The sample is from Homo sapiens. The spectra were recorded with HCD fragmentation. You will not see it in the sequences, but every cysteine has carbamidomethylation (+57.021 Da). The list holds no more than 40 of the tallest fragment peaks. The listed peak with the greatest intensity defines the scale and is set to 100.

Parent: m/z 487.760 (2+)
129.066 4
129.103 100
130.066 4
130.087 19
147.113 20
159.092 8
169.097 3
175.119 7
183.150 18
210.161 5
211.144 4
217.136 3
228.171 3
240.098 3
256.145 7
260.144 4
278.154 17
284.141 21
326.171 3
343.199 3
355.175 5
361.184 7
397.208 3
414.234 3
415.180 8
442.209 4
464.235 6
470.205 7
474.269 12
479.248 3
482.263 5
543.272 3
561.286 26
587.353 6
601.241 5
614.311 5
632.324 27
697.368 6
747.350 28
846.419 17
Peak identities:
mz,ion
129.10,y1-H2O
130.09,y1-NH3
147.11,y1
159.09,imm(W)
169.10,internal-AP
210.16,b2-H2O
211.14,b2-NH3
228.17,b2
256.15,b5^2
260.14,y2-H2O
278.15,y2
284.14,internal-PW
326.17,b3-NH3
343.20,b3
355.18,internal-APW
397.21,b4-NH3
414.23,b4
415.18,internal-PWM
464.24,y3
470.21,internal-DAPW
479.25,precursor-NH3^2
543.27,y4-H2O
561.29,y4
632.32,y5
697.37,b6
747.35,y6
846.42,y7
Match: KVDAPWMK
Confidence: 0.99
PTMs: none | Molecular formula: C45H71N11O11S | Bonds covered: 7 of 7 | From protein: D-amino-acid oxidase (DAO, P14920)